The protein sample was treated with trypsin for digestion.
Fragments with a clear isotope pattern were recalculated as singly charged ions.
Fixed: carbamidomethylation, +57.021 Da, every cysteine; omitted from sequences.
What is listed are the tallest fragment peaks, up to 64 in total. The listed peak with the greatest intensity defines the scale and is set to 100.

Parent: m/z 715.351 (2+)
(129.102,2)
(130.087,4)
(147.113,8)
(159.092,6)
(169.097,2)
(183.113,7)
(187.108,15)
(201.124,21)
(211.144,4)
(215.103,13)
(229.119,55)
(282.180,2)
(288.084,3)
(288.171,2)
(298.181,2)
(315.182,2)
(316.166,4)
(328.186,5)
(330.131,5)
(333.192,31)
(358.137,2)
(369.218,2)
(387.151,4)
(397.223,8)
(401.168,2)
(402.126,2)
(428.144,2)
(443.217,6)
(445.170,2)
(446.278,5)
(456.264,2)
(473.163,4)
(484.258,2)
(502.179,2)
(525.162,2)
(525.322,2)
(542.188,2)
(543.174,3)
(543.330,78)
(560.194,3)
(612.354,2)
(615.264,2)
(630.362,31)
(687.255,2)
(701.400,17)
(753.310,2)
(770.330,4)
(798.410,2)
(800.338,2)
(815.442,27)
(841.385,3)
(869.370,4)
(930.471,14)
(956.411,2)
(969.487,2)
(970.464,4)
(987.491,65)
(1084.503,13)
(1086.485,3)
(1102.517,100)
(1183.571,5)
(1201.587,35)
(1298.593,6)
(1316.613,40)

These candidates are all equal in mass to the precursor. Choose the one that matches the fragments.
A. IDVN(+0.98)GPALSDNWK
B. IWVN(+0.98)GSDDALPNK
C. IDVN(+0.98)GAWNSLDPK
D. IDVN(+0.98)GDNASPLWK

D
Count the b and y ions that match: 10 for A, 2 for B, 9 for C and 17 for D.

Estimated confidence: almost certain
Fragment annotation: {"129.10": "y1-H2O", "130.09": "y1-NH3", "147.11": "y1", "159.09": "imm W", "187.11": "DV-CO internal", "201.12": "a2", "211.14": "PL internal", "215.10": "DV internal", "229.12": "b2", "288.08": "N(+0.98)GD internal", "315.18": "y2-H2O", "316.17": "y2-NH3", "328.19": "b3", "330.13": "DVN(+0.98) internal", "333.19": "y2", "358.14": "GDNA internal", "387.15": "DVN(+0.98)G internal", "397.22": "PLW internal", "402.13": "N(+0.98)GDN internal", "443.22": "b4", "446.28": "y3", "484.26": "SPLW internal", "525.32": "y4-H2O", "543.33": "y4", "612.35": "y5-H2O", "615.26": "b6", "630.36": "y5", "701.40": "y6", "798.41": "y7-NH3", "800.34": "b8", "815.44": "y7", "869.37": "b9-H2O", "930.47": "y8", "969.49": "y9-H2O", "970.46": "y9-NH3", "987.49": "y9", "1084.50": "y10-H2O", "1102.52": "y10", "1183.57": "y11-H2O", "1201.59": "y11", "1298.59": "y12-H2O", "1316.61": "y12"}